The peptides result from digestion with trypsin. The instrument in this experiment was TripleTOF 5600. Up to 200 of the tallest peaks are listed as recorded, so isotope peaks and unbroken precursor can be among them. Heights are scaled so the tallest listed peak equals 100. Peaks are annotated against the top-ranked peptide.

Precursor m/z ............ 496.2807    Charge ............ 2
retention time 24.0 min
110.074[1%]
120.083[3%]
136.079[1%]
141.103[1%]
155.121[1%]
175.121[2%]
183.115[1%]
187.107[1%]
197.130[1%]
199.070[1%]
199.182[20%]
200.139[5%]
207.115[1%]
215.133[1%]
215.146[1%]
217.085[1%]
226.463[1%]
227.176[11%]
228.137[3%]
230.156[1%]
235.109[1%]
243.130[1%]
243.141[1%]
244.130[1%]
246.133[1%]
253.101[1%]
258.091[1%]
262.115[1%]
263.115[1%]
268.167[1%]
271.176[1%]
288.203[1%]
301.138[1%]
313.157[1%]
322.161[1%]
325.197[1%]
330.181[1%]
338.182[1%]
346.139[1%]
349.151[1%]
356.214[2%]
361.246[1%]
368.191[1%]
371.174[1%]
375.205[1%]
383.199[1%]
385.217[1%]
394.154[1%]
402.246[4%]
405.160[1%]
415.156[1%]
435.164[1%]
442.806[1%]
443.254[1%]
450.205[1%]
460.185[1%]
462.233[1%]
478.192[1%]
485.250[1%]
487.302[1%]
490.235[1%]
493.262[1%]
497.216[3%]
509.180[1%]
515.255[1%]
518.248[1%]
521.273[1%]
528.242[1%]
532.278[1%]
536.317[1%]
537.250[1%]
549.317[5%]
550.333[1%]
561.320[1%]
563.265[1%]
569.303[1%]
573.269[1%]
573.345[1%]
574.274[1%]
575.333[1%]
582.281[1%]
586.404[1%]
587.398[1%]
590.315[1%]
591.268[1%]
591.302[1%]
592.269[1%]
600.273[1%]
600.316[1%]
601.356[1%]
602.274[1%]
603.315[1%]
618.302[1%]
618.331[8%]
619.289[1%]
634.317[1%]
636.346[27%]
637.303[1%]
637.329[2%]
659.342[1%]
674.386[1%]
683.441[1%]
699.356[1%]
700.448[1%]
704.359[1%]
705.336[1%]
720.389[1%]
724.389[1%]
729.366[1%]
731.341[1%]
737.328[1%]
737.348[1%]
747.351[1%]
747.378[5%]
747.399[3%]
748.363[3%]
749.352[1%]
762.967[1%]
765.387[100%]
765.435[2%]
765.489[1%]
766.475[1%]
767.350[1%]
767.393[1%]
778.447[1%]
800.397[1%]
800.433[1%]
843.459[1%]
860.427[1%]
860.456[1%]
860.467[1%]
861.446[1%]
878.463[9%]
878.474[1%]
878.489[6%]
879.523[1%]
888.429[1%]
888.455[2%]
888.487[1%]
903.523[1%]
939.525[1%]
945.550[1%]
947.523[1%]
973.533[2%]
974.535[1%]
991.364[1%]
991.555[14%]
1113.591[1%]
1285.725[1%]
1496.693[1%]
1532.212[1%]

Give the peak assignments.
imm. F (120.083); y1 (175.121); a2 (199.182); b2 (227.176); internal-SF (235.109); y2-NH3 (271.176); y2 (288.203); internal-SFN (349.151); b3 (356.214); internal-FNL (375.205); y6++ (383.199); y3-NH3 (385.217); y3 (402.246); b4 (443.254); internal-SFNL (462.233); internal-ESFN (478.192); y4 (549.317); b5 (590.315); y5-H2O (618.331); y5 (636.346); b6 (704.359); y6-H2O (747.378); y6-NH3 (748.363); y6 (765.387); y7-H2O (860.467); y7-NH3 (861.446); y7 (878.474); precursor (991.555)

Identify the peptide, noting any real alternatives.
* LLESFNLR [confident]